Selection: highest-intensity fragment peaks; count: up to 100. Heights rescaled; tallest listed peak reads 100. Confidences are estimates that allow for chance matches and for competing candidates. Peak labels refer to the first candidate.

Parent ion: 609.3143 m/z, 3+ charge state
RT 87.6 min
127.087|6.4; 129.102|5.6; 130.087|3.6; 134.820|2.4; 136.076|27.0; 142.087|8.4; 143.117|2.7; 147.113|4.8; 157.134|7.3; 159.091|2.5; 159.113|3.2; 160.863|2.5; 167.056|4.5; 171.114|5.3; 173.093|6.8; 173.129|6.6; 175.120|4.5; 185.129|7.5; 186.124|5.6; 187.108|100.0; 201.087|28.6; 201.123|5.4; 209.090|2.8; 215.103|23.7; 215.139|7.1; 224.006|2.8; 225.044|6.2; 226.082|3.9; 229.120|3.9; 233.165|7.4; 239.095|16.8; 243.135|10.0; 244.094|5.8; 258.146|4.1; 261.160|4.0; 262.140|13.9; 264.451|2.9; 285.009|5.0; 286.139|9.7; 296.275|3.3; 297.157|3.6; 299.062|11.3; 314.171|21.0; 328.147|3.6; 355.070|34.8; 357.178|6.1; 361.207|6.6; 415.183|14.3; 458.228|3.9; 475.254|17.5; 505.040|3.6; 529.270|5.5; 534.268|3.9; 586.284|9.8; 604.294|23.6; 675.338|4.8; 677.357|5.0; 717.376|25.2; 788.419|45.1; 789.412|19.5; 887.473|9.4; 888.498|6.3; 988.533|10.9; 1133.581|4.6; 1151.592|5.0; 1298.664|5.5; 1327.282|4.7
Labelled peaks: 147.11 (y1 +K); 262.14 (y2 +D); 361.21 (y3 +V); 475.25 (y4 +N); 604.29 (y5 +E); 717.38 (y6 +L); 788.42 (y7 +A); 887.47 (y8 +V); 988.53 (y9 +T); 1151.59 (y10 +Y); 1298.66 (y11 +F); 215.10 (b2 +DV); 286.14 (b3 +A); 415.18 (b4 +E); 675.34 (b6 +LF); 129.10 (y1-18); 130.09 (y1-17); 458.23 (y4-17); 229.12 (y4-18^2); 586.28 (y5-18); 1133.58 (y10-18); 187.11 (a2); 258.15 (a3); 143.12 (internal VA-28); 157.13 (internal AL-28); 171.11 (internal VA); 173.09 (internal AE-28); 173.13 (internal TV-28); 185.13 (internal AL); 201.09 (internal AE); 201.12 (internal TV); 215.14 (internal EL-28); 226.08 (internal EN-18); 233.17 (internal LF-28); 243.14 (internal EL); 244.09 (internal EN); 261.16 (internal LF); 314.17 (internal AEL); 357.18 (internal LEN); 136.08 (imm. Y)
ID: DVAELFYTVALENVDK
Assignment confidence: 0.99
Lower-ranked matches: none close
Modifications: none
Chemical formula: C83H128N18O28
Explained intensity: 74%
Bond coverage: 14 of 15
Measured neutral mass: 1824.921 Da
Order not shown by the fragments: D1-V2

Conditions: Proteolytic enzyme: trypsin. Fragmented using HCD.